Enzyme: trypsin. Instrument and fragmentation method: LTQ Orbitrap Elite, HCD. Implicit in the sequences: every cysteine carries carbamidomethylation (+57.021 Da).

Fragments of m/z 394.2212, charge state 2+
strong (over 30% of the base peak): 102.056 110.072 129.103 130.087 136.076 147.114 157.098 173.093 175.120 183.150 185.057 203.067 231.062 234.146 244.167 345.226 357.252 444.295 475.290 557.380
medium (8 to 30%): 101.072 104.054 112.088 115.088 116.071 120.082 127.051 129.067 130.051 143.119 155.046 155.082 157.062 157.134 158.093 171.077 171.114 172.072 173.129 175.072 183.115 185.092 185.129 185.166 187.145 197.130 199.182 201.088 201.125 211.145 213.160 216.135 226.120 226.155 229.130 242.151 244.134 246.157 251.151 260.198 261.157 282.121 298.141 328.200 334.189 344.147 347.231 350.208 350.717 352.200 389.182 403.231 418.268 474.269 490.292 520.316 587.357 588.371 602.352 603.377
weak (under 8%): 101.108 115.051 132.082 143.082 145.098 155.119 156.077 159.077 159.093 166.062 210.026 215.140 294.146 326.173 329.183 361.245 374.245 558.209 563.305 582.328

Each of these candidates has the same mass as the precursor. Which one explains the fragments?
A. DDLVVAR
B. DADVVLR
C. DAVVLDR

The answer is DDLVVAR, option A. The b and y ions that match come to 7 for A, 1 for B and 2 for C.

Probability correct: 95%
Peak labels: 175.12 -> y1, 246.16 -> y2, 345.23 -> y3, 444.30 -> y4, 557.38 -> y5, 231.06 -> b2, 344.15 -> b3, 158.09 -> y1-NH3, 229.13 -> y2-NH3, 328.20 -> y3-NH3, 203.07 -> a2, 112.09 -> imm. R-NH3